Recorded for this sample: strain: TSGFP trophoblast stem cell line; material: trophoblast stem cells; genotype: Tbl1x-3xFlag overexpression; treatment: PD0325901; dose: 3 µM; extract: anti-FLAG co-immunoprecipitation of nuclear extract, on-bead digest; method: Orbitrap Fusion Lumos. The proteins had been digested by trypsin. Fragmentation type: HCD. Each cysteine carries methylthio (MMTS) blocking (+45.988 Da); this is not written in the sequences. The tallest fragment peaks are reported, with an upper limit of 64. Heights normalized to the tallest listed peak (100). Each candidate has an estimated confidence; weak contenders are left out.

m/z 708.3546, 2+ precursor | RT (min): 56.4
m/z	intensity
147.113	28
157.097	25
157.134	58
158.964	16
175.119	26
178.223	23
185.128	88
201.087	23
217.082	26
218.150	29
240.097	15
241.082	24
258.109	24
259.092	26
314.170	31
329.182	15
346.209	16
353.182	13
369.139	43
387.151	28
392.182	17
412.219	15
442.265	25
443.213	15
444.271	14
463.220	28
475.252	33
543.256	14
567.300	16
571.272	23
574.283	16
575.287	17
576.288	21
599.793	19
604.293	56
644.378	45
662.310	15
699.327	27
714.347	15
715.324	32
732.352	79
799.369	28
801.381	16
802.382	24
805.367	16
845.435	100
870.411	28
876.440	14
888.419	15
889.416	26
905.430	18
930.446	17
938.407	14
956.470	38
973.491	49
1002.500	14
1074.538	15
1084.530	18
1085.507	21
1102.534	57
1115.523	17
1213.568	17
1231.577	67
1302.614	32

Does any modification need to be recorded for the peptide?
The answer is yes: deamidation on Q4.

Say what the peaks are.
147.113,y1 +K
218.150,y2 +A
346.209,y3 +Q
475.252,y4 +E
604.293,y5 +E
732.352,y6 +Q
845.435,y7 +L
973.491,y8 +Q
1102.534,y9 +Q[+0.9840]
1231.577,y10 +E
1302.614,y11 +A
185.128,b2 +LA
314.170,b3 +E
443.213,b4 +Q[+0.9840]
571.272,b5 +Q
329.182,y3-NH3
714.347,y6-H2O
715.324,y6-NH3
956.470,y8-NH3
1084.530,y9-H2O
1085.507,y9-NH3
543.256,y9-NH3²⁺
1213.568,y10-H2O
157.134,a2
201.087,internal-AE
241.082,internal-EQ[+0.9840]-H2O
258.109,internal-Q[+0.9840]Q
259.092,internal-EQ[+0.9840]
369.139,internal-EQ[+0.9840]Q-H2O
387.151,internal-EQ[+0.9840]Q

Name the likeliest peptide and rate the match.
#1 LAEQ[+0.9840]QLQEEQAK, 99%

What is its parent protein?
Inner centromere protein (Incenp, Q9WU62), residues 735 to 746.

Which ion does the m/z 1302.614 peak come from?
m/z: 1302.614 | Ion: y11 | Description: the last 11 residues (AEQQLQEEQAK), charge 1+

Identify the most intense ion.
The ion observed at m/z 845.435 is y7. It represents the last 7 residues (LQEEQAK), charge 1+.

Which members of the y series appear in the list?
y1, y2, y3, y4, y5, y6, y7, y8, y9, y10 and y11.